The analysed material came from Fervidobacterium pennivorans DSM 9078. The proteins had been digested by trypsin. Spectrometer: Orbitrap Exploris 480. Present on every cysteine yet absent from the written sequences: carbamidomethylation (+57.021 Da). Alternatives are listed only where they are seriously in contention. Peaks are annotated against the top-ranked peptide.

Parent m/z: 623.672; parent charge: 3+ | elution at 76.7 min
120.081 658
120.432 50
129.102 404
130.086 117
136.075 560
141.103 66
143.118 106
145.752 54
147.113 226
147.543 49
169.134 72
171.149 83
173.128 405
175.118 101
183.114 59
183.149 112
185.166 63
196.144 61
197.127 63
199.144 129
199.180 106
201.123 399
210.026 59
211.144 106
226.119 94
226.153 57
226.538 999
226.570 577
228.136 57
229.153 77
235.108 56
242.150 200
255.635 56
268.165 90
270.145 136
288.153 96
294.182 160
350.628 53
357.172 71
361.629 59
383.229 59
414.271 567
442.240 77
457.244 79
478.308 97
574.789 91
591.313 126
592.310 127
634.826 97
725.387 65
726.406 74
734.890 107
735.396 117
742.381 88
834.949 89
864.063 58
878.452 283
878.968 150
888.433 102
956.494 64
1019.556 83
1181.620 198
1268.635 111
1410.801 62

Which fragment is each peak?
147.113: y1 +K, 294.182: y2 +F, 457.244: y3 +Y, 726.406: y6 +VVA, 1181.620: y10, 591.313: y10²⁺, 1268.635: y11 +S, 634.826: y11²⁺, 734.890: y13²⁺ +SL, 834.949: y15²⁺ +SI, 878.452: y16²⁺ +S, 201.123: b2 +IS, 288.153: b3 +S, 129.102: y1-H2O, 130.086: y1-NH3, 183.114: b2-H2O, 270.145: b3-H2O, 383.229: b4-H2O, 173.128: a2, 171.149: internal-VV-CO, 199.144: internal-VV, 226.153: internal-PK, 235.108: internal-AY, 120.081: imm F, 136.075: imm Y, 735.396: y13²⁺ iso1

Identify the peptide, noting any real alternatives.
ISSISLSPKDDVVAYFK - 99%

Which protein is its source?
Uncharacterized protein (Ferpe_0561, H9UB03), residues 167 to 183.

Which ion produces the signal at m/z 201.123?
What appears at m/z 201.123 is b2, namely the first 2 residues (IS), charge 1+.

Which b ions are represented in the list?
b2 and b3.

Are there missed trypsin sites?
Number missed: 1, directly after K9.